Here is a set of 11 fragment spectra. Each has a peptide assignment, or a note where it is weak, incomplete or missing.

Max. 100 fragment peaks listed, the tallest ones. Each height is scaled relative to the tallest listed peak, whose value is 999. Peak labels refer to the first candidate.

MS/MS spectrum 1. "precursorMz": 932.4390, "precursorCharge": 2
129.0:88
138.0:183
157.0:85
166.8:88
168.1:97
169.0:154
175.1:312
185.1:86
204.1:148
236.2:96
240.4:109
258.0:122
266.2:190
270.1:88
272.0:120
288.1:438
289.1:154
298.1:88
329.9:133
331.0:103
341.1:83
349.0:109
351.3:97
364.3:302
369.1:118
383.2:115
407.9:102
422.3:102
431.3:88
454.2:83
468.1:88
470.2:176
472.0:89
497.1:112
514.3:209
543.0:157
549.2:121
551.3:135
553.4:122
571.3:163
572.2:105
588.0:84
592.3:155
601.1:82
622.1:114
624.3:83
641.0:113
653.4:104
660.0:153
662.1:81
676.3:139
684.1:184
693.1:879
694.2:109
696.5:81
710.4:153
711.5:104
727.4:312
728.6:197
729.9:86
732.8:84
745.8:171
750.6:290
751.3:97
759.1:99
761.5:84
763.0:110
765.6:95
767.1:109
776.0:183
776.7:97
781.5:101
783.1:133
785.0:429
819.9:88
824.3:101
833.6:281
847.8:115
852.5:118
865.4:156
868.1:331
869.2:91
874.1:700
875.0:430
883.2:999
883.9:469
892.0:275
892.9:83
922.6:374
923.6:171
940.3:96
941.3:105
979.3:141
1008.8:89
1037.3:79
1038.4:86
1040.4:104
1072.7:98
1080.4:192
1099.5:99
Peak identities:
- 169.0: a2
- 175.1: y1
- 266.2: b3-H2O
- 288.1: y2
- 468.1: b5-H3PO4
- 514.3: y4
- 653.4: y5-NH3 or b6
- 727.4: y6
- 785.0: y15-H3PO4²⁺
- 883.2: parent-H3PO4²⁺
- 922.6: parent-H2O²⁺
- 1038.4: b11-H3PO4
- 1040.4: y9
Assignment: VPSDS[Phospho]SLGTPDGRPELR with an M+1 precursor (40%); else VPSDSS[Phospho]LGTPDGRPELR with an M+1 precursor (30%); else VPS[Phospho]DSSLGTPDGRPELR with an M+1 precursor (15%); else VPSDSSLGT[Phospho]PDGRPELR with an M+1 precursor (10%)
The doubt is over which residue is modified.
Observed mass: 1862.863 Da (M+1 peak)

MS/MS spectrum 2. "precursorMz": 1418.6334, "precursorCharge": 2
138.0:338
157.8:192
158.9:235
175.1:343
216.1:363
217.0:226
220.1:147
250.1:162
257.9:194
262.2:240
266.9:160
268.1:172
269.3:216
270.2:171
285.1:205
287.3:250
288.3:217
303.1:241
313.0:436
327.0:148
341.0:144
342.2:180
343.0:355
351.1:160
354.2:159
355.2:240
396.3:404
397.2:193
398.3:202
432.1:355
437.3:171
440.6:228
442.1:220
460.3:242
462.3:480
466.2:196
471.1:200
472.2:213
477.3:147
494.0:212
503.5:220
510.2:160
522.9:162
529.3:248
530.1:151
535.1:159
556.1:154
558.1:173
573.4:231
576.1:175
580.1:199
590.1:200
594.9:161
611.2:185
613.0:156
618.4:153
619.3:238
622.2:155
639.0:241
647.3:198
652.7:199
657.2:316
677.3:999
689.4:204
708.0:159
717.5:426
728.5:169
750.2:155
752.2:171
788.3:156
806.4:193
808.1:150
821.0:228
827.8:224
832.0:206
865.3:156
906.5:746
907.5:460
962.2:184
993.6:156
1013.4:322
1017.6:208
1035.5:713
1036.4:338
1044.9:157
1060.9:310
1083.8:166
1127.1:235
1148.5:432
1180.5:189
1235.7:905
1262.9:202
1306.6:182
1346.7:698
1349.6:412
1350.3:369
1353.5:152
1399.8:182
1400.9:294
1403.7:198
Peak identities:
- 175.1: y1
- 216.1: b2
- 262.2: y2
- 285.1: b3-H2O
- 303.1: b3
- 462.3: y4
- 647.3: a7
- 657.2: b7-H2O
- 677.3: y6
- 906.5: y8
- 907.5: y8 M+1
- 1035.5: y9
- 1036.4: y9 M+1
- 1148.5: y10
- 1235.7: y11
- 1349.6: y12
Assignment: SQSSEGVSSLSSS[Phospho]PSNSLETQSQSLSR (50%); else SQSSEGVSSLSS[Phospho]SPSNSLETQSQSLSR (15%); else SQSSEGVSSLSSSPS[Phospho]NSLETQSQSLSR (10%); else SQSSEGVSSLS[Phospho]SSPSNSLETQSQSLSR (10%)
The doubt is over which residue is modified.
Observed mass: 2835.252 Da

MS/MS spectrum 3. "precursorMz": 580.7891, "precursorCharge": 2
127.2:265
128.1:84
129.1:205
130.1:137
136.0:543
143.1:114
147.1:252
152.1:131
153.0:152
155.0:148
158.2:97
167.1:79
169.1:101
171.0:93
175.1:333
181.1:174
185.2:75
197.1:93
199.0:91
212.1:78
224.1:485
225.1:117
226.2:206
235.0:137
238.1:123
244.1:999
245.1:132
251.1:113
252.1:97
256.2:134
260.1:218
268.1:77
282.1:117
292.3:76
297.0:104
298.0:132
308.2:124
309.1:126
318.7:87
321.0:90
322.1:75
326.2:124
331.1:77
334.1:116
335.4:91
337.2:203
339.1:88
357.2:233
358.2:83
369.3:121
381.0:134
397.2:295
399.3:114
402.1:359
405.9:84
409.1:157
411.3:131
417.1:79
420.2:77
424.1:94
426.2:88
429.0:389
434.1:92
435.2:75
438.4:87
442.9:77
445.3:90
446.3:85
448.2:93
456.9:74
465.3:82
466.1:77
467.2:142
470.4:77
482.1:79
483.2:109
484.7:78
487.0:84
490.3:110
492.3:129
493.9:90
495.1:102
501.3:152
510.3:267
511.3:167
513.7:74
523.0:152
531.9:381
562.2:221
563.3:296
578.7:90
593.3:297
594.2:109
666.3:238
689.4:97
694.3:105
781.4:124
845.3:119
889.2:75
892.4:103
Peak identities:
- 129.1: y1-H2O
- 147.1: y1
- 181.1: b2-H3PO4
- 251.1: a2
- 260.1: y2
- 282.1: b3-H3PO4
- 397.2: y3
- 402.1: b8-H3PO4²⁺
- 467.2: b4
- 470.4: b5-H3PO4
- 531.9: parent-H3PO4²⁺
- 593.3: y5
- 594.2: y5 M+1
- 666.3: b7-H3PO4
- 694.3: y6
- 781.4: y7
Assignment: T[Phospho]PTSTPVHLK (95%)
Mods: phosphorylation on T1 | Share of listed intensity explained: 21% | Observed mass: 1159.564 Da

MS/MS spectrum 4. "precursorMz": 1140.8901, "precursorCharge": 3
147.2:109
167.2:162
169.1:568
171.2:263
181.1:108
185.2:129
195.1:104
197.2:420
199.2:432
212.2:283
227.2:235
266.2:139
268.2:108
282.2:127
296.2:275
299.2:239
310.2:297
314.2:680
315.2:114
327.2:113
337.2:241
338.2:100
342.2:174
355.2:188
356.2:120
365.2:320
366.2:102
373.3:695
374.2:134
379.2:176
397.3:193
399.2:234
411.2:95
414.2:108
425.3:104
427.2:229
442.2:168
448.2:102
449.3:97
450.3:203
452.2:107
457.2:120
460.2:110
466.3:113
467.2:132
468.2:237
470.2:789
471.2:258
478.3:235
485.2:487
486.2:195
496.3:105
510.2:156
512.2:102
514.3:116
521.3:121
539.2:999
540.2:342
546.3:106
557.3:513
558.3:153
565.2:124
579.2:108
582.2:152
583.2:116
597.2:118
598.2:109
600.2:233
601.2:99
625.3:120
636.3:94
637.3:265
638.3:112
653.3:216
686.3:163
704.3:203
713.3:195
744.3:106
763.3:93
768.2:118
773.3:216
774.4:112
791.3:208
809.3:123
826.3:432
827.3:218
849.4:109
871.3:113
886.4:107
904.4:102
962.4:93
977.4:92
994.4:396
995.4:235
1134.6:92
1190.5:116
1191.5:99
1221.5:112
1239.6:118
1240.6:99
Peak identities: -
Assignment: not identified
Observed mass: 3419.648 Da

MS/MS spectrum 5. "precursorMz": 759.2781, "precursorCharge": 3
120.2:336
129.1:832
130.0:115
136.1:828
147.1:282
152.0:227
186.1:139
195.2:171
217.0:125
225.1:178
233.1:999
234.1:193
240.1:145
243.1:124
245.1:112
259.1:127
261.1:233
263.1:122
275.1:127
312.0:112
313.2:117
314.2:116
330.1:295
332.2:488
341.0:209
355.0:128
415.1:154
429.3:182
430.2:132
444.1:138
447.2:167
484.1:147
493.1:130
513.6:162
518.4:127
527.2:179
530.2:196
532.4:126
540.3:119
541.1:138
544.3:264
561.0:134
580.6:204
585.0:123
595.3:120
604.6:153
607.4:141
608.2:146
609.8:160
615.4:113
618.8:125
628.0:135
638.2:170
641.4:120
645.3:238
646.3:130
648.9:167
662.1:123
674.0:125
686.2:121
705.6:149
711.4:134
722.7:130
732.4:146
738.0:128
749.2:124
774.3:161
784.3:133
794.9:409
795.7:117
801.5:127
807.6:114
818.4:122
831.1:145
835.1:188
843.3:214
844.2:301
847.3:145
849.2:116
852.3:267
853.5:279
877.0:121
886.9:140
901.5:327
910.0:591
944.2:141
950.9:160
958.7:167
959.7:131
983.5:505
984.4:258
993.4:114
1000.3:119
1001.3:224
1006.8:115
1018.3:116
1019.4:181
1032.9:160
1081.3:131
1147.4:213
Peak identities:
- 120.2: immonium F
- 129.1: y1-H2O
- 147.1: y1
- 233.1: a2
- 243.1: b2-H2O
- 261.1: b2
- 275.1: y2
- 332.2: y3
- 447.2: y4
- 530.2: y5-H3PO4
- 645.3: y6-H3PO4
- 646.3: y6-H3PO4 M+1
- 774.3: y7-H3PO4
- 844.2: y14-H3PO4²⁺
- 901.5: y15-H3PO4²⁺
- 1001.3: y8
- 1081.3: y17²⁺
Assignment: LFDDS[Phospho]DEKEDEEDT[Phospho]DGKK with an M+1 precursor (99%)
Mods: phosphorylation on S5 and phosphorylation on T14 | Share of listed intensity explained: 27% | Observed mass: 2274.812 Da (M+1 peak)

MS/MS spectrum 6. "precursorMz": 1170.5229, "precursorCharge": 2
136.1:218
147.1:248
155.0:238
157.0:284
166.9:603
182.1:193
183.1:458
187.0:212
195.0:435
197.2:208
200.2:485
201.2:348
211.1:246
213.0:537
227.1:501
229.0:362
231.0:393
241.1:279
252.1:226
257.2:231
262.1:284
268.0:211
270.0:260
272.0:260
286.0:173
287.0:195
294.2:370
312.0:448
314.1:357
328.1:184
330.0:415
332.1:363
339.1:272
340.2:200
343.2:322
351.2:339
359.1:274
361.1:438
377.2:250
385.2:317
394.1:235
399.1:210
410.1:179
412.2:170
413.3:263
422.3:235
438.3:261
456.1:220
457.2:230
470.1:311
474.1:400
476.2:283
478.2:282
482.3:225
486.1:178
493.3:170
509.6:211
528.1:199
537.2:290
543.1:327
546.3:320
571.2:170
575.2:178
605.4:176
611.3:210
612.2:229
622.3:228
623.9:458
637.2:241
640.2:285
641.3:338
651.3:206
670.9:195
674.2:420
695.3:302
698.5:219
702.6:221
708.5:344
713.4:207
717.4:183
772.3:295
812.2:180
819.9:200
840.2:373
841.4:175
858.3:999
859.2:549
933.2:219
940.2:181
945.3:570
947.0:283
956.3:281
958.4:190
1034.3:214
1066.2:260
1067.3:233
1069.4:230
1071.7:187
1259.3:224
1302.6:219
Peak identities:
- 147.1: y1
- 213.0: b2-H2O
- 231.0: b2
- 262.1: y2
- 312.0: b3-H2O
- 330.0: b3
- 359.1: y3-H2O
- 377.2: y3
- 456.1: y4-H2O
- 474.1: y4
- 543.1: y5-H3PO4
- 641.3: y5
- 674.2: y6-H3PO4
- 772.3: y6
- 840.2: b9
- 858.3: y8-H3PO4
- 945.3: y9-H3PO4
- 956.3: y8
Assignment: ETVVSGPLGVEDISPSMS[Phospho]PDDK with an M+1 precursor (98%)
Mods: phosphorylation on S18 | Share of listed intensity explained: 25% | Observed mass: 2339.031 Da (M+1 peak)

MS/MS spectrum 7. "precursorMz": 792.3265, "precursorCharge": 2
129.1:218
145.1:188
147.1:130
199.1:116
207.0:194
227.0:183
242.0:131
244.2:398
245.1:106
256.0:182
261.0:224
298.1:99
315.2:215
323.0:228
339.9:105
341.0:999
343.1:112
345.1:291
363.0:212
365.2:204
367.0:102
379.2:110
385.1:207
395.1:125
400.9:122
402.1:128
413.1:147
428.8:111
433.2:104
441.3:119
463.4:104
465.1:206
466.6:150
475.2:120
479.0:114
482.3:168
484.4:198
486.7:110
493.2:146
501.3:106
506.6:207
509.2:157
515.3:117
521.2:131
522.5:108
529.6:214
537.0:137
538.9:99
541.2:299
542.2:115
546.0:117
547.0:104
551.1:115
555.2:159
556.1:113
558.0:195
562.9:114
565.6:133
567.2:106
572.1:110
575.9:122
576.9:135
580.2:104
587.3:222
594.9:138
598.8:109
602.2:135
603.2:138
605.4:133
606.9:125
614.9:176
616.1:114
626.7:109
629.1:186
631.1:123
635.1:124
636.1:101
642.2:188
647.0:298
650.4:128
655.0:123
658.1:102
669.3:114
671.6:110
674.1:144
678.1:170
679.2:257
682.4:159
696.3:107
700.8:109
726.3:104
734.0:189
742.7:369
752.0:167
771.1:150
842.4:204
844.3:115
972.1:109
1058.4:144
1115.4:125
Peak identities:
- 129.1: y1-H2O
- 147.1: y1
- 242.0: b3-H3PO4
- 244.2: y2
- 315.2: y3
- 515.3: b6-H3PO4
- 541.2: y5
- 542.2: y5 M+1
- 642.2: y6
- 842.4: y8
- 844.3: b9-H3PO4
- 1058.4: y10
Assignment: T[Phospho]ASEGSEAETPEAPK (55%); else TAS[Phospho]EGSEAETPEAPK (40%)
The doubt is over which residue is modified.
Observed mass: 1582.638 Da

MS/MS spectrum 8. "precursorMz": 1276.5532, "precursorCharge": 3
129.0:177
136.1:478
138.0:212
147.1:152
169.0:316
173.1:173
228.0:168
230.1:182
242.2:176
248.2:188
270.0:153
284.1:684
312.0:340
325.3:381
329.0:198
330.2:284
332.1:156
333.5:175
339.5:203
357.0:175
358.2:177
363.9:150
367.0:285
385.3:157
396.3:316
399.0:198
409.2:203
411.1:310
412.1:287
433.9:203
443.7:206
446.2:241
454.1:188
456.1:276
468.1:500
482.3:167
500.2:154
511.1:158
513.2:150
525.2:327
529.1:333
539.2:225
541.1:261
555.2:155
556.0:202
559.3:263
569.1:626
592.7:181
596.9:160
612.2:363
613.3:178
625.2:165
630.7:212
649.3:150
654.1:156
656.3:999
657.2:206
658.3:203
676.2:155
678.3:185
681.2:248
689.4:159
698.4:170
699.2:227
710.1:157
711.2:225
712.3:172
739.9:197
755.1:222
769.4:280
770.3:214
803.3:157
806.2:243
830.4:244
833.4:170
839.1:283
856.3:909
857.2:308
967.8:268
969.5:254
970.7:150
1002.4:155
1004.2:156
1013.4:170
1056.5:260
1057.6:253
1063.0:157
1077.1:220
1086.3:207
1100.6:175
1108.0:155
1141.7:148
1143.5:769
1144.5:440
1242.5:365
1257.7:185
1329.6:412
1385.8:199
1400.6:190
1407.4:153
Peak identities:
- 129.0: y1-H2O
- 136.1: immonium Y
- 147.1: y1
- 284.1: b3
- 385.3: y7²⁺
- 411.1: y3
- 468.1: y4
- 513.2: a5
- 529.1: y10²⁺
- 541.1: b5
- 569.1: y5
- 612.2: b6
- 613.3: b6 M+1
- 656.3: y6
- 657.2: y6 M+1
- 681.2: b7-H2O
- 699.2: b7
- 769.4: y7
- 856.3: y8
- 857.2: y8 M+1
- 969.5: y9
- 970.7: y9 M+1
- 1013.4: b19-H2O²⁺
- 1056.5: y10
- 1143.5: y11
- 1144.5: y11 M+1
- 1242.5: y12
- 1329.6: y13
- 1400.6: y14
Assignment: SPVQEASSATDTDTNS[Phospho]QEDPADTASVSSLSLSTGYTK (30%); else SPVQEASSATDTDT[Phospho]NSQEDPADTASVSSLSLSTGYTK (15%); else SPVQEASSATDT[Phospho]DTNSQEDPADTASVSSLSLSTGYTK (15%); else SPVQEASS[Phospho]ATDTDTNSQEDPADTASVSSLSLSTGYTK (10%)
The doubt is over which residue is modified.
Observed mass: 3826.638 Da

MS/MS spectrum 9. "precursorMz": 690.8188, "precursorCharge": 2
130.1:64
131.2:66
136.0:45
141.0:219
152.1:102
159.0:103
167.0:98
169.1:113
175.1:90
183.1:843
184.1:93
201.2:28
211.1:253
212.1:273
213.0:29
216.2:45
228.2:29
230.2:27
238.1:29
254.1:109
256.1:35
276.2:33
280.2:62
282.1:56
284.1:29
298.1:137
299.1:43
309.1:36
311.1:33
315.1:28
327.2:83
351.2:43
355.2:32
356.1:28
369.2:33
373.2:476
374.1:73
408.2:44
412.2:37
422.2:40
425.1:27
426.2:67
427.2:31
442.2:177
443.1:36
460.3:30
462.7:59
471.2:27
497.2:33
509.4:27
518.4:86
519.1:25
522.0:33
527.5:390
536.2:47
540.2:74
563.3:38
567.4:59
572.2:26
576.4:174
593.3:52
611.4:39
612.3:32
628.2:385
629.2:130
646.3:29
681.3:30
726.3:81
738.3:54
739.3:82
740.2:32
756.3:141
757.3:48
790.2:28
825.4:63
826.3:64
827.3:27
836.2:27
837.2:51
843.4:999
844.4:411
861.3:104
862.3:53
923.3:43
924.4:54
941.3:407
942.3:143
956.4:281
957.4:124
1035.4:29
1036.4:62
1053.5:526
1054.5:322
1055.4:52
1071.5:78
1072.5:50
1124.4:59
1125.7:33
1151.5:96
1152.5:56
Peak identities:
- 131.2: a2
- 141.0: b2-H2O
- 175.1: y1
- 212.1: b3-H2O
- 230.2: b3
- 276.2: y2
- 309.1: b4-H2O
- 327.2: b4
- 355.2: y3-H2O
- 373.2: y3
- 374.1: y3 M+1
- 412.2: a5
- 442.2: y4-H3PO4
- 443.1: y4-H3PO4 M+1
- 509.4: b6-H2O
- 540.2: y4
- 576.4: y9²⁺
- 628.2: y5-H3PO4
- 629.2: y5-H3PO4 M+1
- 726.3: y5
- 756.3: y6-H3PO4
- 757.3: y6-H3PO4 M+1
- 843.4: y7-H3PO4
- 844.4: y7-H3PO4 M+1
- 923.3: y7-H2O
- 924.4: y7-NH3
- 941.3: y7
- 942.3: y7 M+1
- 956.4: y8-H3PO4
- 957.4: y8-H3PO4 M+1
- 1036.4: y8-H2O
- 1053.5: y9-H3PO4
- 1124.4: y10-H3PO4
- 1151.5: y9
- 1152.5: y9 M+1
Assignment: ASAPISQWS[Phospho]PTR (99%)
Mods: phosphorylation on S9 | Share of listed intensity explained: 55% | Observed mass: 1379.623 Da

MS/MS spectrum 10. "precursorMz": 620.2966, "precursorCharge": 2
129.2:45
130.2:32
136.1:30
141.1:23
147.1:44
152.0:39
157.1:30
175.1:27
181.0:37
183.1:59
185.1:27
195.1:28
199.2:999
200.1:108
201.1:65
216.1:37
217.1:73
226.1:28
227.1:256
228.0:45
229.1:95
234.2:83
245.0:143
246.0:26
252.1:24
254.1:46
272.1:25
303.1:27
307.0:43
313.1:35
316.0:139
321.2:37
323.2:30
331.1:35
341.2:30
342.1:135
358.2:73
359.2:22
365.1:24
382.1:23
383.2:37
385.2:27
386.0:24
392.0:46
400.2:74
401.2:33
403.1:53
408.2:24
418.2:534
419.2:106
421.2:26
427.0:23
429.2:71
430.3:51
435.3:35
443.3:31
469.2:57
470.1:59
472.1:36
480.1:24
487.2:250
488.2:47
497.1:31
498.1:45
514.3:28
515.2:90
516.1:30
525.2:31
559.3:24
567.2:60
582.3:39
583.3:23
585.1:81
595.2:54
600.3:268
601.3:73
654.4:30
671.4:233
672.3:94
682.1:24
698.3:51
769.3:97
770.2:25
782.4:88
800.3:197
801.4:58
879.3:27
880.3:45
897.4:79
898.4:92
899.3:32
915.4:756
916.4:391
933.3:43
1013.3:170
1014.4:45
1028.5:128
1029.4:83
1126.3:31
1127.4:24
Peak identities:
- 147.1: y1
- 199.2: a2
- 216.1: y2-H2O
- 227.1: b2
- 234.2: y2
- 303.1: y3-H3PO4
- 342.1: b3
- 400.2: y4-H3PO4
- 443.3: a4
- 480.1: y4-H2O
- 487.2: y5-H3PO4
- 488.2: y5-H3PO4 M+1
- 498.1: y4
- 514.3: a5
- 515.2: y10-H3PO4²⁺
- 567.2: y5-H2O
- 585.1: y5
- 600.3: y6-H3PO4
- 601.3: y6-H3PO4 M+1
- 671.4: y7-H3PO4
- 672.3: y7-H3PO4 M+1
- 698.3: y6
- 769.3: y7
- 770.2: y7 M+1
- 800.3: y8-H3PO4
- 801.4: y8-H3PO4 M+1
- 880.3: y8-H2O
- 898.4: y8
- 899.3: y8 M+1
- 915.4: y9-H3PO4
- 916.4: y9-H3PO4 M+1
- 1013.3: y9
- 1014.4: y9 M+1
- 1028.5: y10-H3PO4
- 1029.4: y10-H3PO4 M+1
- 1126.3: y10
- 1127.4: y10 M+1
Assignment: LLDEALSPS[Phospho]SK (60%); else LLDEALS[Phospho]PSSK (35%)
The doubt is over which residue is modified.
Observed mass: 1238.579 Da

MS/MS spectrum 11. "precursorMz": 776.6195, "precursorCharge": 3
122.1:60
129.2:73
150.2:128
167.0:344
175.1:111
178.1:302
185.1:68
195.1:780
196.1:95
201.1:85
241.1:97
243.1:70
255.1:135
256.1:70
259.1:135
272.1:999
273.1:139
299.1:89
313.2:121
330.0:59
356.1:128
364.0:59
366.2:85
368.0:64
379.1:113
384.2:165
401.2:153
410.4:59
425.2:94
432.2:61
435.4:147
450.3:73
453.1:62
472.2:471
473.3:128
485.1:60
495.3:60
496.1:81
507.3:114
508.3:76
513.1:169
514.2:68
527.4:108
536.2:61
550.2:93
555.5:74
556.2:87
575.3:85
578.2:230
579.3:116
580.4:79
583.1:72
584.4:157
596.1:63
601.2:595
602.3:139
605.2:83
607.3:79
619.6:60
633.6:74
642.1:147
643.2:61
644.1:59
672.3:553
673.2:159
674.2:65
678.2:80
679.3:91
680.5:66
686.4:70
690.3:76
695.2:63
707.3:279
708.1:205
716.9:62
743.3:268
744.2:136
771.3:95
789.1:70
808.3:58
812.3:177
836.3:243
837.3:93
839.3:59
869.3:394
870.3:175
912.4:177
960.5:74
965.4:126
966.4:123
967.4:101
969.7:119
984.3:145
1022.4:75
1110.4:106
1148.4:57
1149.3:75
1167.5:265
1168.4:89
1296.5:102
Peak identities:
- 167.0: a2
- 175.1: y1
- 195.1: b2
- 201.1: y3²⁺
- 255.1: y2-NH3
- 272.1: y2
- 379.1: b4
- 401.2: y3
- 432.2: b5-H2O
- 435.4: y9-H3PO4²⁺
- 450.3: b5
- 472.2: y4
- 473.3: y4 M+1
- 507.3: b6
- 550.2: a7
- 578.2: b7
- 579.3: b7 M+1
- 601.2: y5
- 602.3: y5 M+1
- 672.3: y6
- 673.2: y6 M+1
- 679.3: a8
- 707.3: b8
- 743.3: y7
- 744.2: y7 M+1
- 808.3: a9
- 812.3: y8-H3PO4
- 836.3: b9
- 837.3: b9 M+1
- 869.3: y9-H3PO4
- 870.3: y9-H3PO4 M+1
- 965.4: b10
- 984.3: y10-H3PO4
- 1022.4: b11
- 1148.4: b13-H3PO4
Assignment: GHPSAGAEEEGGS[Phospho]DGS[Phospho]AAEAEPR (99%)
Mods: phosphorylation on S13 and phosphorylation on S16 | Share of listed intensity explained: 56% | Observed mass: 2326.837 Da

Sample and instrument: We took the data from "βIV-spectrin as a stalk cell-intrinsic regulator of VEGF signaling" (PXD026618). The material is from Mus musculus. Cell lysates in-gel digested with trypsin or in-solution digested with sequential TiO2/Fe-NTA phosphopeptide enrichment (n=3 per group); nanoLC-ESI-MS/MS positive mode on Orbitrap Fusion Lumos; Mascot/Scaffold search, Progenesis label-free quantification. Recorded on Orbitrap Fusion Lumos. Fragments were measured at unit resolution, so match them within 0.5 m/z.